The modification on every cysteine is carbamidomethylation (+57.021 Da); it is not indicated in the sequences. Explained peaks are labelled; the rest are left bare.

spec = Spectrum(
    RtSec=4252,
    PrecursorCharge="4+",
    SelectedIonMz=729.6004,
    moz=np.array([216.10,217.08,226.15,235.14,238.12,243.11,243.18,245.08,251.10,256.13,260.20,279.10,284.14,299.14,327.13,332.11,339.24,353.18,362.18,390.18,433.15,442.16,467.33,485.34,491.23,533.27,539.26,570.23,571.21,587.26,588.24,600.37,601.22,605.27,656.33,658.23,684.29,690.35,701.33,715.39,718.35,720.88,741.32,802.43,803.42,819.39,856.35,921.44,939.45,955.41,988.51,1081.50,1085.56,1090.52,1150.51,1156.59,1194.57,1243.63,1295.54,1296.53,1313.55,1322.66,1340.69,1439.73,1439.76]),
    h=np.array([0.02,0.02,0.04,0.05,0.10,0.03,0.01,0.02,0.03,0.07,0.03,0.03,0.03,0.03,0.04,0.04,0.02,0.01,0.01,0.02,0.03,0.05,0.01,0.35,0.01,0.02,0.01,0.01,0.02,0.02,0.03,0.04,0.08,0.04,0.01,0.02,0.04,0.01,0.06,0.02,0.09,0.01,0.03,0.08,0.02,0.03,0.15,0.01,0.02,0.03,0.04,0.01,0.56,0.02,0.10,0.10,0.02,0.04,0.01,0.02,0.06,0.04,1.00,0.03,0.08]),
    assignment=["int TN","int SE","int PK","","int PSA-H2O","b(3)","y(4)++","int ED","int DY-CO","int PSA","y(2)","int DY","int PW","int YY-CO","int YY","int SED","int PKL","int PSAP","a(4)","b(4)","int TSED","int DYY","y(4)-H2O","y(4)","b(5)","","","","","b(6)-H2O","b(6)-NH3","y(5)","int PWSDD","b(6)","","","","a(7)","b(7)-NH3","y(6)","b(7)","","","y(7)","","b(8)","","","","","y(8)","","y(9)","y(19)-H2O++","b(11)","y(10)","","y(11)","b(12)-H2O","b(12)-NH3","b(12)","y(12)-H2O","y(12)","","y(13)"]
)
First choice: NAGFTNITSEDYYVPSAPWSDDPKLK (confidence 0.99)
Modified residues: none | Elemental formula: C132H191N31O44 | Share of listed intensity explained: 88% | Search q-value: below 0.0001 | Protein match: Methyltransferase (SMACR_09737, A0A8S8ZEK7) | Location: 304-329

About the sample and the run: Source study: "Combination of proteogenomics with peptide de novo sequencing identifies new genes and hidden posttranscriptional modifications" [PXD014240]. Derived from Sordaria macrospora. Experimental condition: strain: R19027 (wild type); genotype: wild type; genome: PRJNA391581; material: mycelium; time: 7 days; medium: BMM liquid medium; method: trypsin digestion, pH 8. Proteins were digested with trypsin.